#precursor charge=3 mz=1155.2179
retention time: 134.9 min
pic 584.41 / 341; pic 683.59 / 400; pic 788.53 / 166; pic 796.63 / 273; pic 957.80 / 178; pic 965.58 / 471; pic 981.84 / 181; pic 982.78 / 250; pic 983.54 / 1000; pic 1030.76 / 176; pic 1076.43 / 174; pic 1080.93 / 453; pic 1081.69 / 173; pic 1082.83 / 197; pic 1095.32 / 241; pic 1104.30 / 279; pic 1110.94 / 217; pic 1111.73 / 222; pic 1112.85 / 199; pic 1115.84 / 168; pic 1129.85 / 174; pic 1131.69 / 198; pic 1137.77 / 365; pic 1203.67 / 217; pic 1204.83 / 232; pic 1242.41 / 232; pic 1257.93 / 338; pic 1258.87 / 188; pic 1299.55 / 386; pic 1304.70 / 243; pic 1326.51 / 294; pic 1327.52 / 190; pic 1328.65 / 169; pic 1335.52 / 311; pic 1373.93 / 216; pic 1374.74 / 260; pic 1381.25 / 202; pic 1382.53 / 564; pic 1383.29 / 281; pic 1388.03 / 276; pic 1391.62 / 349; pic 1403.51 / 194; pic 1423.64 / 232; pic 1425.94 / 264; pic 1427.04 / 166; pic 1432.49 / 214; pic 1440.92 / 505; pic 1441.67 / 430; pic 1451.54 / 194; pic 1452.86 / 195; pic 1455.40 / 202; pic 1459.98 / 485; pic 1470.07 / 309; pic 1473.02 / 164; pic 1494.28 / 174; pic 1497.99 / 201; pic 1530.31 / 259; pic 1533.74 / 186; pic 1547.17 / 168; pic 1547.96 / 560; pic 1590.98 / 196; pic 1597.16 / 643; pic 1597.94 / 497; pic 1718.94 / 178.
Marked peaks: 584.41 y6; 683.59 y7 +V; 796.63 y8 +I; 981.84 y10 +NA; 1110.94 y11 +E; 1257.93 y12 +F; 1533.74 y14 +FE; 1590.98 y15 +G; 1718.94 y17 +GA; 1080.93 y21^2; 1204.83 y23^2 +FT; 1203.67 b10; 1304.70 b11 +T; 1104.30 b20^2; 1242.41 b22^2 +FE; 1299.55 b23^2 +N; 1391.62 b25^2 +AI; 1440.92 b26^2 +V; 1497.99 b28^2 +GG; 1597.16 b30^2 +VV; 1030.76 b19-18^2; 1095.32 b20-18^2; 1382.53 b25-18^2; 1258.87 y12 13C
Best hit: (cam)-GQYGDVHIEFTPNETGAGFEFENAIVGGVVPR (40%); GQYGDVH(cam)IEFTPNETGAGFEFENAIVGGVVPR (20%); GQYGD(cam)VHIEFTPNETGAGFEFENAIVGGVVPR (5%); GQYGDVHIE(cam)FTPNETGAGFEFENAIVGGVVPR (5%)
These differ only in where the modification sits.

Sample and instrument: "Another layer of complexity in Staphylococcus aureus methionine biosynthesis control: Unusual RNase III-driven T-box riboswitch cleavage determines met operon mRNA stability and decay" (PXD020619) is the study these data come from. Sample from Staphylococcus aureus subsp. aureus str. Newman. The sample: strain: Newman; material: cells; medium: chemically defined medium without methionine; treatment: methionine addition after methionine deprivation; dose: 10 mM methionine; time: 60 min after methionine addition; method: Orbitrap Elite, label-free. Proteolytic enzyme: trypsin. Fragmentation technique: CID. Expect fragment mass errors of up to 0.5 m/z.